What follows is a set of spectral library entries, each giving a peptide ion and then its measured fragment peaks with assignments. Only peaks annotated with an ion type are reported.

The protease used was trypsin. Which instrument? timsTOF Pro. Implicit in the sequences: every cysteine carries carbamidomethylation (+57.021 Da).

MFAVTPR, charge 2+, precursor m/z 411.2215
251.121=16 = a2
255.150=22 = y2-17
272.167=7 = y2
318.182=7 = int. FAV
373.218=17 = y3
472.290=44 = y4
543.323=100 = y5
672.373=5 = y6-18
690.393=34 = y6
Certainty: very high

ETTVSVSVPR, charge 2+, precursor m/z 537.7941
255.143=8 = y2-17
272.171=7 = y2
314.133=9 = b3-18
332.144=2 = b3
354.210=2 = y3-17
371.240=4 = y3
458.272=22 = y4
557.339=30 = y5
644.373=100 = y6
743.440=33 = y7
844.483=30 = y8
Certainty: very high